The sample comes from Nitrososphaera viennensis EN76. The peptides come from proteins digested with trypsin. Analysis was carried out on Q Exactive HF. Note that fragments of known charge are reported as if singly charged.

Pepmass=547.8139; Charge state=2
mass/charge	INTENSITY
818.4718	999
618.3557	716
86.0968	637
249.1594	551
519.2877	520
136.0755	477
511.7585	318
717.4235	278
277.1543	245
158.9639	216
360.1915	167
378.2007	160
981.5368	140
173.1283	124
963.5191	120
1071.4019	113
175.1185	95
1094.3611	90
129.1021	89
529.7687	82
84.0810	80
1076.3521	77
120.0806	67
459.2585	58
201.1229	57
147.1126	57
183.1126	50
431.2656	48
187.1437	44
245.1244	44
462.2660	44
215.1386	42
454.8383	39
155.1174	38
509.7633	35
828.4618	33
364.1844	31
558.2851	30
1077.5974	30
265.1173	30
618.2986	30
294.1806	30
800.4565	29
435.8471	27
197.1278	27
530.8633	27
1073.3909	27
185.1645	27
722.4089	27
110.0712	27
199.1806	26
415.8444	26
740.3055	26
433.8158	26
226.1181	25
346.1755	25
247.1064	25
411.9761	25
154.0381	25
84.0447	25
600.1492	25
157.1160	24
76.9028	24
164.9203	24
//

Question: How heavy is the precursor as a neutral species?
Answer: Neutral mass = 2 × (m/z − 1.00728) = 1093.613 Da.

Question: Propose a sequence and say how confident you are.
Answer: IYTVVGSLSR
Probability: 99%
Next best: none

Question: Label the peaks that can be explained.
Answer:
y8: 818.4718
y6: 618.3557
imm(L/I): 86.0968
a2: 249.1594
y5: 519.2877
imm(Y): 136.0755
y7: 717.4235
b2: 277.1543
b3-H2O: 360.1915
b3: 378.2007
y9: 981.5368
TV-CO internal: 173.1283
y9-H2O: 963.5191
y1: 175.1185
b4-H2O: 459.2585
TV internal: 201.1229
TV-H2O internal: 183.1126
y2-NH3: 245.1244
y4: 462.2660
YTV internal: 364.1844
YT internal: 265.1173
y8-H2O: 800.4565
YTV-H2O internal: 346.1755
YT-H2O internal: 247.1064

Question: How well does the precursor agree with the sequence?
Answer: By calculation the m/z is 547.8139, which means an error of +0.1 ppm.

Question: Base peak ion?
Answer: It is y8 at m/z 818.4718: the last 8 residues (TVVGSLSR), charge 1+.

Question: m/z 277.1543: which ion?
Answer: The peak at m/z 277.1543 comes from b2, that is, the first 2 residues (IY), charge 1+.

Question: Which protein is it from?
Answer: Probable translation initiation factor IF-2 (aIF-2, A0A060HQ01), residues 165 to 174.